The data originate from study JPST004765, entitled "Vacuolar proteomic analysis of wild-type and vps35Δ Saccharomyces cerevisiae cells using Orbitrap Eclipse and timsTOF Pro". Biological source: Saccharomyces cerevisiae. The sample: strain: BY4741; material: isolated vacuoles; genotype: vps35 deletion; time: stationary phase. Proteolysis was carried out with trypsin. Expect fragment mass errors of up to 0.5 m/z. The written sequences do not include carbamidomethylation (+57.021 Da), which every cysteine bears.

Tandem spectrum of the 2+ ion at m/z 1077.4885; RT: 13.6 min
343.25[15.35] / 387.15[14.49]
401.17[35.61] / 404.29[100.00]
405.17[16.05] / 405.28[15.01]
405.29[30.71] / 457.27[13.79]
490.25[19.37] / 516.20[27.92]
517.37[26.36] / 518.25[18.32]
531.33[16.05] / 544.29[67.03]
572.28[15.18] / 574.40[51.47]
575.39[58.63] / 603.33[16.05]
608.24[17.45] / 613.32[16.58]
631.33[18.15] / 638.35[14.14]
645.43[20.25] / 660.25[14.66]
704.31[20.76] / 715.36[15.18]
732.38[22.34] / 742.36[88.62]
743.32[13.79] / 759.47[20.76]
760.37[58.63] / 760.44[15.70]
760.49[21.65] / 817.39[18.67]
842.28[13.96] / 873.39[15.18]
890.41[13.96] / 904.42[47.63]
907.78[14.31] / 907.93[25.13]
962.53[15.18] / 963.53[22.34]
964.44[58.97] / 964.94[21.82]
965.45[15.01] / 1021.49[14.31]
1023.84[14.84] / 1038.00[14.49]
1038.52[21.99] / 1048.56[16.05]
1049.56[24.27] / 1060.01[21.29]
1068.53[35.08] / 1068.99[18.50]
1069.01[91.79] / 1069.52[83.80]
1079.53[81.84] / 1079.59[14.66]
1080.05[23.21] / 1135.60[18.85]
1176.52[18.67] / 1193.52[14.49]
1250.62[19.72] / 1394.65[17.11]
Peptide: ILDDSSEGSDSSSDNAGLGLSK
Probability: 0.99
Modifications: none
Calculated mass: 2152.9608 Da
Precursor mass error: +0.8 ppm
Share of listed intensity explained: 45%
Bond coverage: 15 of 21
Taxon: Saccharomyces cerevisiae
Assigned peaks: y4 at 404.29 | y5 at 517.37 | y6 at 574.40 | y7 at 645.43 | y8 at 759.47 | y11 at 1048.56 | y12 at 1135.60 | y13 at 1250.62 | y15 at 1394.65 | y20²⁺ at 964.44 | b4 at 457.27 | b5 at 544.29 | b6 at 631.33 | b7 at 760.37 | b8 at 817.39 | b9 at 904.42 | b12 at 1193.52 | b6-H2O at 613.32 | b7-H2O at 742.36 | a6 at 603.33 | a7 at 732.38 | precursor-H2O²⁺ at 1068.53 | y4 13C at 405.17 | b7-H2O 13C at 743.32